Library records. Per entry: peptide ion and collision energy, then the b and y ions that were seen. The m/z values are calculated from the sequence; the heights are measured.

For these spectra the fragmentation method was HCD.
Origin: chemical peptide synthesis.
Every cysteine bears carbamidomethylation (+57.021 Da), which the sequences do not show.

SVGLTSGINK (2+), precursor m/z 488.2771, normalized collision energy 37
147.113 / 26 "y1"
187.108 / 65 "b2"
244.129 / 66 "b3"
261.156 / 74 "y2"
310.174 / 1 "y6²⁺"
357.213 / 3 "b4"
366.716 / 1 "y7²⁺"
374.240 / 13 "y3"
431.261 / 26 "y4"
458.261 / 2 "b5"
518.293 / 35 "y5"
602.314 / 4 "b7"
619.341 / 60 "y6"
715.398 / 1 "b8"
732.425 / 10 "y7"
789.446 / 100 "y8"
888.515 / 1 "y9"

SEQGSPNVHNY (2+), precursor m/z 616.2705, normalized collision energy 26
182.081 / 2 "y1"
217.082 / 46 "b2"
296.124 / 6 "y2"
345.140 / 23 "b3"
372.177 / 12 "y6²⁺"
402.162 / 10 "b4"
415.693 / 3 "y7²⁺"
433.183 / 24 "y3"
489.194 / 19 "b5"
508.233 / 60 "y9²⁺"
525.734 / 1 "b10²⁺"
532.251 / 7 "y4"
572.755 / 2 "y10²⁺"
646.294 / 5 "y5"
743.347 / 100 "y6"
799.358 / 3 "b8"
830.379 / 26 "y7"
887.401 / 87 "y8"
936.417 / 3 "b9"
1015.459 / 23 "y9"
1050.460 / 1 "b10"

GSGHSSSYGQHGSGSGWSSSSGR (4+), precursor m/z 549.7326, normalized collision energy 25
175.119 / 2 "y1"
203.606 / 3 "y4²⁺"
232.140 / 5 "y2"
247.122 / 7 "y5²⁺"
290.638 / 17 "y6²⁺"
319.172 / 20 "y3"
339.141 / 2 "b4"
383.678 / 4 "y7²⁺"
406.204 / 46 "y4"
426.173 / 1 "b5"
477.527 / 2 "b16³⁺"
493.237 / 69 "y5"
513.205 / 4 "b6"
539.554 / 23 "b17³⁺"
543.223 / 3 "b11²⁺"
568.565 / 5 "b18³⁺"
580.269 / 63 "y6"
615.250 / 2 "b13²⁺"
643.761 / 3 "b14²⁺"
684.623 / 11 "y21³⁺"
687.277 / 14 "b15²⁺"
715.788 / 100 "b16²⁺"
808.827 / 41 "b17²⁺"
852.343 / 10 "b18²⁺"
1085.439 / 1 "b11"

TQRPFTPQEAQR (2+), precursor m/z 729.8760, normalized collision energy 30
175.119 / 34 "y1"
230.114 / 19 "b2"
374.215 / 39 "y3"
386.215 / 55 "b3"
537.272 / 4 "y9²⁺"
615.323 / 5 "y10²⁺"
630.336 / 4 "b5"
728.369 / 27 "y6"
731.383 / 27 "b6"
829.416 / 4 "y7"
956.495 / 4 "b8"
1073.537 / 100 "y9"
1085.537 / 30 "b9"
1156.575 / 4 "b10"
1284.633 / 15 "b11"

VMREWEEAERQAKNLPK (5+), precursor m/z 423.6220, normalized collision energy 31
147.113 / 42 "y1"
231.116 / 2 "b2"
244.166 / 100 "y2"
318.866 / 3 "y8³⁺"
335.716 / 2 "y6²⁺"
357.250 / 12 "y3"
385.560 / 8 "y10³⁺"
387.217 / 2 "b3"
428.574 / 5 "y11³⁺"
471.293 / 14 "y4"
477.796 / 5 "y8²⁺"
516.260 / 4 "b4"
542.317 / 14 "y9²⁺"
548.603 / 5 "b13³⁺"
576.629 / 4 "y14³⁺"
577.836 / 55 "y10²⁺"
586.618 / 4 "b14³⁺"
628.662 / 5 "y15³⁺"
642.357 / 50 "y11²⁺"
702.339 / 5 "b5"
706.878 / 16 "y12²⁺"
822.402 / 4 "b13²⁺"
831.382 / 3 "b6"

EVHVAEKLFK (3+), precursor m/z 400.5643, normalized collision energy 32
147.113 / 100 "y1"
204.136 / 15 "y3²⁺"
229.118 / 7 "b2"
233.126 / 5 "b4²⁺"
294.181 / 45 "y2"
366.177 / 21 "b3"
368.224 / 27 "y6²⁺"
407.265 / 32 "y3"
417.758 / 10 "y7²⁺"
486.287 / 46 "y8²⁺"
535.360 / 12 "y4"
536.283 / 8 "b5"
664.403 / 8 "y5"
735.440 / 17 "y6"
834.508 / 13 "y7"

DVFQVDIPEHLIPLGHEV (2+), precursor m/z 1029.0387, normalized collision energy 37
215.103 / 46 "b2"
362.171 / 27 "b3"
384.188 / 22 "y3"
441.209 / 24 "y4"
490.230 / 41 "b4"
554.293 / 9 "y5"
589.298 / 10 "b5"
620.838 / 2 "y11²⁺"
651.346 / 100 "y6"
704.325 / 7 "b6"
764.430 / 15 "y7"
817.409 / 4 "b7"
877.514 / 3 "y8"
1014.573 / 6 "y9"
1180.563 / 5 "b10"
1240.668 / 12 "y11"
1293.647 / 3 "b11"
1353.753 / 2 "y12"
1406.731 / 2 "b12"
1468.779 / 3 "y13"
1567.848 / 2 "y14"

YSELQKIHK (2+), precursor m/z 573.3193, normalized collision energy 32
147.113 / 78 "y1"
251.103 / 59 "b2"
284.172 / 70 "y2"
380.145 / 44 "b3"
383.750 / 9 "y6²⁺"
397.256 / 34 "y3"
448.272 / 23 "y7²⁺"
491.788 / 100 "y8²⁺"
493.229 / 18 "b4"
500.267 / 11 "b8²⁺"
525.351 / 32 "y4"
621.288 / 11 "b5"
653.409 / 43 "y5"
766.493 / 63 "y6"
862.467 / 32 "b7"
895.536 / 51 "y7"
982.568 / 63 "y8"
999.526 / 26 "b8"

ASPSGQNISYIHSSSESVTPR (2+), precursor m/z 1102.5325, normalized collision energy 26
272.172 / 22 "y2"
373.219 / 20 "y3"
528.241 / 5 "b6"
559.320 / 11 "y5"
688.362 / 5 "y6"
755.368 / 19 "b8"
862.427 / 12 "y8"
931.456 / 17 "y17²⁺"
949.458 / 32 "y9"
1005.464 / 11 "b10"
1015.477 / 9 "b20²⁺"
1023.498 / 100 "y19²⁺"
1067.014 / 7 "y20²⁺"
1086.517 / 65 "y10"
1118.548 / 11 "b11"
1199.601 / 31 "y11"
1255.607 / 13 "b12"
1362.665 / 13 "y12"
1449.697 / 39 "y13"
1562.781 / 8 "y14"
1676.824 / 10 "y15"

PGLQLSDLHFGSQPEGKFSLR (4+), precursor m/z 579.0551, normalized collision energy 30
155.081 / 100 "b2"
175.119 / 65 "y1"
268.166 / 35 "b3"
288.203 / 14 "y2"
325.703 / 7 "y5²⁺"
354.214 / 31 "y6²⁺"
375.235 / 24 "y3"
396.224 / 33 "b4"
467.261 / 85 "y8²⁺"
481.259 / 37 "b9²⁺"
497.256 / 43 "y13³⁺"
509.308 / 19 "b5"
522.303 / 83 "y4"
534.951 / 33 "y14³⁺"
573.293 / 9 "y15³⁺"
574.807 / 20 "y10²⁺"
583.304 / 16 "b11²⁺"
596.340 / 14 "b6"
602.304 / 20 "y16³⁺"
603.317 / 43 "y11²⁺"
626.820 / 33 "b12²⁺"
639.999 / 27 "y17³⁺"
650.398 / 18 "y5"
676.852 / 88 "y12²⁺"
690.849 / 40 "b13²⁺"
707.420 / 87 "y6"
711.367 / 44 "b7"
720.380 / 12 "y19³⁺"
739.387 / 10 "y20³⁺"
745.381 / 30 "y13²⁺"
801.923 / 15 "y14²⁺"
824.451 / 18 "b8"
832.407 / 12 "b16²⁺"
836.462 / 21 "y7"
902.952 / 21 "y16²⁺"
933.515 / 95 "y8"
959.495 / 20 "y17²⁺"

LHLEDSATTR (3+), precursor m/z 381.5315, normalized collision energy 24
175.119 / 8 "y1"
189.111 / 6 "y3²⁺"
224.629 / 2 "y4²⁺"
247.142 / 1 "b4²⁺"
251.150 / 27 "b2"
268.145 / 1 "y5²⁺"
276.167 / 20 "y2"
304.656 / 3 "b5²⁺"
325.659 / 3 "y6²⁺"
348.172 / 5 "b6²⁺"
364.234 / 13 "b3"
377.214 / 100 "y3"
383.690 / 1 "b7²⁺"
434.214 / 1 "b8²⁺"
448.251 / 26 "y4"
493.277 / 12 "b4"
535.283 / 6 "y5"
608.304 / 22 "b5"
650.310 / 2 "y6"
695.336 / 26 "b6"
766.373 / 3 "b7"